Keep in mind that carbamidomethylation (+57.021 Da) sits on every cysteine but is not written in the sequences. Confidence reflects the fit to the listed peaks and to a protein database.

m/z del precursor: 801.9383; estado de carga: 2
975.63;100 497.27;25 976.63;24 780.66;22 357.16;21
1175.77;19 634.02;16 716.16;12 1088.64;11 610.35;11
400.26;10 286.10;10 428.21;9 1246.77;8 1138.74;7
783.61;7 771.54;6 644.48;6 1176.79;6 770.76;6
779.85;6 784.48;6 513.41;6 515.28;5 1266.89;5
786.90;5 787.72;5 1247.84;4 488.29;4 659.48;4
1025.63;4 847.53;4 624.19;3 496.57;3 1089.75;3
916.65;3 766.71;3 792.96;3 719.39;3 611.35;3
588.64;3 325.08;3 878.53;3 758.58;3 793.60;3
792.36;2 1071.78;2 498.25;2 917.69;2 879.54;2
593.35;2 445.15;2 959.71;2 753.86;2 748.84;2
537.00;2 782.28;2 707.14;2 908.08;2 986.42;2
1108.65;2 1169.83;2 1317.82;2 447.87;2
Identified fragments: 400.26 y3 +PRK; 513.41 y4 +I; 644.48 y5 +M; 878.53 y7 +AY; 975.63 y8 +P; 488.29 y8++; 1088.64 y9 +L; 1175.77 y10 +S; 1246.77 y11 +A; 659.48 y12++ +A; 716.16 y13++ +L; 286.10 b2 +[Carbamyl]-EL; 357.16 b3 +A; 428.21 b4 +A; 515.28 b5 +S; 497.27 b5-H2O; 610.35 b6-H2O; 792.96 p-H2O++; 976.63 y8 iso1; 1089.75 y9 iso1; 1176.79 y10 iso1; 1247.84 y11 iso1
Peptide call: [Carbamyl]-ELAASLPAYMIPRK
Confidence: probable, 90%
PTMs: carbamylation on the N-terminus
Chemical formula: C72H119N19O20S
Theoretical neutral mass: 1601.8599 Da
Bonds covered: 10 of 13
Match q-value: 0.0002
Protein's organism: Bacillus subtilis
Observed mass: 1601.862 Da
Residues whose order the peaks leave open: A8-Y9, P12-K14

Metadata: The origin of the sample is Bacillus subtilis subsp. subtilis str. 168. Sample details: strain: 168 trp+; material: cells; extract: Lys-C digest; method: LTQ Orbitrap Elite, CID. Peptide fragmentation: CID. Low-resolution MS/MS; allow 0.5 m/z on fragment masses.